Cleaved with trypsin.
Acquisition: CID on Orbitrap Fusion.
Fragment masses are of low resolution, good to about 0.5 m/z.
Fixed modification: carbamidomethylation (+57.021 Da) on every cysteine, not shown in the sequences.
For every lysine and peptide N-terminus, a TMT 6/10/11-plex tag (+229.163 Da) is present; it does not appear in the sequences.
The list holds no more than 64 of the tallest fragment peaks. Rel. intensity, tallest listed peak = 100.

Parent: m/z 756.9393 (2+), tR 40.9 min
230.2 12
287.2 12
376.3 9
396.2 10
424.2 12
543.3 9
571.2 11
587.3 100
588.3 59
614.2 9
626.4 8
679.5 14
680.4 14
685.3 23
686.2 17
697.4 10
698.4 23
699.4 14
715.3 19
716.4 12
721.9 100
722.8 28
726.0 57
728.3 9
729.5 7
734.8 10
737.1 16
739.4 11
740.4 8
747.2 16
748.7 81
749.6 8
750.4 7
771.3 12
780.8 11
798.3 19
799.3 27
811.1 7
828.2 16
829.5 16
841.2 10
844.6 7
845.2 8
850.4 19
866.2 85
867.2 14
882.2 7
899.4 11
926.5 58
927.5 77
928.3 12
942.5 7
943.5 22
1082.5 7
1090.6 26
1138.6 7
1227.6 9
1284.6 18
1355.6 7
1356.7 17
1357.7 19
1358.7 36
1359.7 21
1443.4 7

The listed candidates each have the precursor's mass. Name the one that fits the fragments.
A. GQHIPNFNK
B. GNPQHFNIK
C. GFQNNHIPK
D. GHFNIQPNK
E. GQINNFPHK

Choice D, GHFNIQPNK. Matched b and y ions by option: 3 for A, 5 for B, 4 for C, 12 for D and 3 for E.

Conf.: confident, 99%
Assigned peaks: y1 at 376.3, y3 at 587.3, y4 at 715.3, y6 at 942.5, y8++ at 614.2, b1 at 287.2, b2 at 424.2, b3 at 571.2, b4 at 685.3, b5 at 798.3, b6 at 926.5, y4-H2O at 697.4, a2 at 396.2, a3 at 543.3, precursor-NH3++ at 748.7